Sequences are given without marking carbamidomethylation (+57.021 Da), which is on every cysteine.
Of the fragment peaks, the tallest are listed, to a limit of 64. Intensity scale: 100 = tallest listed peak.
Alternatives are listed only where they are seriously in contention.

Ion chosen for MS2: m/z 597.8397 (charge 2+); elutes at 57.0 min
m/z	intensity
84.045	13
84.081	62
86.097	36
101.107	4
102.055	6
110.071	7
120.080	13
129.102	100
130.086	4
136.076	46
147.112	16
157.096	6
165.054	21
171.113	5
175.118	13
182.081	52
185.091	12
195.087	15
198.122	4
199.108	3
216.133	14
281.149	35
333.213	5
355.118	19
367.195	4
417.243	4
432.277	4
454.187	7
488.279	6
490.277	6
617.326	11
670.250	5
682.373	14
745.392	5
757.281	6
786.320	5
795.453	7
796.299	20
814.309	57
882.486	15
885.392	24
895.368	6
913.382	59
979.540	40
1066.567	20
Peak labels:
m/z 84.081: imm K-NH3
m/z 86.097: imm L/I
m/z 101.107: a1
m/z 129.102: y1-H2O
m/z 130.086: y1-NH3
m/z 136.076: imm Y
m/z 147.112: y1
m/z 198.122: b2-H2O
m/z 199.108: b2-NH3
m/z 216.133: b2
m/z 333.213: y3
m/z 432.277: y4
m/z 490.277: y9(2+)
m/z 682.373: y6
m/z 745.392: b7-H2O
m/z 795.453: y7
m/z 882.486: y8
m/z 979.540: y9
m/z 1066.567: y10
ID: KSPSISYVSVK
ID confidence: near certain
Modified residues: none
Elemental formula: C54H91N13O17
Monoisotopic mass: 1193.6656 Da
Error: -0.6 ppm
Explained intensity: 48%
Bond coverage: 8 of 10
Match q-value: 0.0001
Species: Plasmodium berghei
Observed mass: 1193.665 Da
Order not fixed by the main ion series: S6-Y7, S9-V10

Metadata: The digesting enzyme was trypsin. The instrument used was Q Exactive Plus.